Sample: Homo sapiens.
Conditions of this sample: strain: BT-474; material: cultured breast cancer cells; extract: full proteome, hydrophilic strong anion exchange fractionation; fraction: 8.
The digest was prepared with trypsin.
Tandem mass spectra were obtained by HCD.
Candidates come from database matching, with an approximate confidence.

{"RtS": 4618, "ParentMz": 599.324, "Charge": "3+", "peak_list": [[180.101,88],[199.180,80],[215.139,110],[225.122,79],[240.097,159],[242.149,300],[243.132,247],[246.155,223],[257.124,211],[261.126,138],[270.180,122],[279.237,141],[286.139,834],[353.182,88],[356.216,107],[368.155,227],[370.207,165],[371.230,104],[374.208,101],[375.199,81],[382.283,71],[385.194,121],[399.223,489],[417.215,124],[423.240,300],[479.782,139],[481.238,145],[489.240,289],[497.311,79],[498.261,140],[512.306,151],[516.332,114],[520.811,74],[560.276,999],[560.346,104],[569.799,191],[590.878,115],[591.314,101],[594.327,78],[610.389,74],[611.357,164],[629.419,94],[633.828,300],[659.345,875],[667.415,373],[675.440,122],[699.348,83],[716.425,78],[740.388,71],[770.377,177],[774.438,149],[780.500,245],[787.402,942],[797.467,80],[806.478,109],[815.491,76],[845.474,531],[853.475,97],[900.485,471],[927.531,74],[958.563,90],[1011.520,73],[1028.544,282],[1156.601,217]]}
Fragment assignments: {"int(EI-CO)": 215.139, "int(EI-H2O)": 225.122, "int(LQ)": 242.149, "int(EI)": 243.132, "y2": 246.155, "int(QQ)": 257.124, "b2": 286.139, "int(EIL)": 356.216, "int(LQQ)": 370.207, "a3": 371.230, "y3": 375.199, "b3": 399.223, "y4": 489.240, "b4": 512.306, "y5": 560.276, "y10-H2O++": 569.799, "y11-H2O++": 633.828, "y6": 659.345, "y7-NH3": 770.377, "y7": 787.402, "y8": 900.485, "y9-NH3": 1011.520, "y9": 1028.544, "y10": 1156.601}
Call: [Carbamyl]-LEILQQQLQVANEAR - 0.99
Share of listed intensity explained: 60% | Protein's organism: Homo sapiens | Measured neutral mass: 1794.950 Da